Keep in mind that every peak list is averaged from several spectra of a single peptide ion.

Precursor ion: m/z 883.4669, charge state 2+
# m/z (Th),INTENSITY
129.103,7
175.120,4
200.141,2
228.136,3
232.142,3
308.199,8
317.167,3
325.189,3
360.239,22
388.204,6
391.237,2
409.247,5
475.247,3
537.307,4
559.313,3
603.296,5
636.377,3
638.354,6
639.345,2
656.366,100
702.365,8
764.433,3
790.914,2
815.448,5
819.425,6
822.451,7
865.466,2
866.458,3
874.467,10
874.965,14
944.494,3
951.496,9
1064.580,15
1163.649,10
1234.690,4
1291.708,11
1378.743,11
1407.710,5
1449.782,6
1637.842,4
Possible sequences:
  KGMASGAVIESFLDKGR (prob. 0.99)
Elemental formula: C76H128N22O24S; Calculated mass: 1764.9193 Da; Source protein: Translation initiation factor IF-2 (infB, P0A705); Protein positions: 562-578; Species: Escherichia coli; Order taken from the database: S5-G6, S11-D14
Annotation: 175.120 is y1, 232.142 is y2, 360.239 is y3, 822.451 is y7, 951.496 is y8, 1064.580 is y9, 1163.649 is y10, 1234.690 is y11, 1378.743 is y13, 1449.782 is y14, 790.914 is y15(2+), 1637.842 is y16, 819.425 is y16(2+), 317.167 is b3, 388.204 is b4, 603.296 is b7, 702.365 is b8, 815.448 is b9, 944.494 is b10, 874.467 is precursor-18(2+), 874.965 is precursor-17(2+), 228.136 is internal GAV

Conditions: Origin (species): Escherichia coli. Fragmentation was done with HCD.